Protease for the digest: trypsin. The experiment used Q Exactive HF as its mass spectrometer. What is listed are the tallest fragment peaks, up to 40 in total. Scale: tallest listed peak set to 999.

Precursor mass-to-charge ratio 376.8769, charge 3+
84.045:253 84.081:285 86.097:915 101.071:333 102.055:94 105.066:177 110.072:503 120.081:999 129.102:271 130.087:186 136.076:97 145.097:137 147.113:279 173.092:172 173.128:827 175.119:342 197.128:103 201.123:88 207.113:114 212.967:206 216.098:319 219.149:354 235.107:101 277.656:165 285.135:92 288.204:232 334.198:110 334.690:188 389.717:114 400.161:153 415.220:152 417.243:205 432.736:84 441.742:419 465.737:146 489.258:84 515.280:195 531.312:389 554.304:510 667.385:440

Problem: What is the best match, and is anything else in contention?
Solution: VFSQLHELR, probability 99%

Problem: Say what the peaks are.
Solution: y1 +R at 175.119, y2 +L at 288.204, y3 +E at 417.243, y4 +H at 554.304, y4^2+ at 277.656, y5 +L at 667.385, y5^2+ at 334.198, y7^2+ +SQ at 441.742, y8^2+ +F at 515.280, y6-17^2+ at 389.717, y7-18^2+ at 432.736, a2 at 219.149, int FS-28 at 207.113, int SQ at 216.098, int FS at 235.107, immonium E-18 at 84.045, immonium L/I at 86.097, immonium Q at 101.071, immonium E at 102.055, immonium H at 110.072, immonium F at 120.081

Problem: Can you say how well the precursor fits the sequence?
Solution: The computed m/z is 376.8769; the error is therefore +0.1 ppm.